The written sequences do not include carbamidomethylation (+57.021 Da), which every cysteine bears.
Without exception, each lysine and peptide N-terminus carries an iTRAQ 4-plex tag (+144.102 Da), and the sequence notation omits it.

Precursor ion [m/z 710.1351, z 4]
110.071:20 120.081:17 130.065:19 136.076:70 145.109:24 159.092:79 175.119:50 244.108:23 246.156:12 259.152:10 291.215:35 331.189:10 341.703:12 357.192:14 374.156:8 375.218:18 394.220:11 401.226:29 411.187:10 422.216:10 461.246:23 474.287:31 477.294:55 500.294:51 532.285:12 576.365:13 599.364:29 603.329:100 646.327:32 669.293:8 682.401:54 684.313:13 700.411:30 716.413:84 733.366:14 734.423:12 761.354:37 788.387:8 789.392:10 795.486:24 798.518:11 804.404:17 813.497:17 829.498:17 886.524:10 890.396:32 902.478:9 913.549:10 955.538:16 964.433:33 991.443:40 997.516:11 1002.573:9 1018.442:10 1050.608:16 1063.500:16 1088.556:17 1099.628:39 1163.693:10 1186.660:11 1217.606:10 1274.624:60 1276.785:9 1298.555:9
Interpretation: AGQVVTIWASGAGATHSPPTDLVWK (very likely)
PTMs: only the fixed ones
Monoisotopic mass: 2836.5115 Da
Precursor mass error: -0.1 ppm
Share of listed intensity explained: 34%
Cleavages seen: 11 of 24
From protein: Prelamin-A/C (Lmna, P48678)
Protein positions: 491-515
Measured neutral mass: 2836.511 Da
Assigned peaks:
159.09  immonium W
477.29  y2
682.40  b6-H2O
500.29  b4
1099.63  y8
291.22  y1
700.41  b6
599.36  b5
401.23  b3
145.11  intact tag
795.49  b7-H2O
110.07  immonium H
813.50  b7
576.37  y3
1186.66  y9
411.19  internal-PPTD
1002.57  y7

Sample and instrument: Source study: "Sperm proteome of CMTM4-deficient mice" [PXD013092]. Sample from Mus musculus. Conditions of this sample: material: sperm; itraq mix: Cmtm4 knockout and wild type. The proteins had been digested by trypsin. The data come from Q Exactive.